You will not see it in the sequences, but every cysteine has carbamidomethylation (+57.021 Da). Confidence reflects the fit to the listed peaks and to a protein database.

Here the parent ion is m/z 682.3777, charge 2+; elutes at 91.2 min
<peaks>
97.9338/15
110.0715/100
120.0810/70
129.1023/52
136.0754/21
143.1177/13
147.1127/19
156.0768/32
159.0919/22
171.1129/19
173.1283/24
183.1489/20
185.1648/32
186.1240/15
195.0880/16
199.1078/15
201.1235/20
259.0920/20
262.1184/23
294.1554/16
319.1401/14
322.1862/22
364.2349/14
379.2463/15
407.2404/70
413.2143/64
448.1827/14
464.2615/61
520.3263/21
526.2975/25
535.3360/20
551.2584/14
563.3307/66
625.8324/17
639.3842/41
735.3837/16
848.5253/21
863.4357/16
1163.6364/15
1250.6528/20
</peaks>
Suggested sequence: ISDEALEAFLKK
Chance of being right: 0.60
Alternative assignments: another sequence or form (confidence 0.40)
Measured neutral mass: 1362.741 Da
Fragment matches: 120.0810: F immonium, 129.1023: y1-H2O+, 147.1127: y1+, 173.1283: a2+, 201.1235: b2+, 625.8324: y11++, 848.5253: y7+, 1163.6364: y10+, 1250.6528: y11+

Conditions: The sample was prepared from Nematostella vectensis. Proteins were subjected to digestion with trypsin. The measurements used Q Exactive as the mass spectrometer and HCD for fragmentation.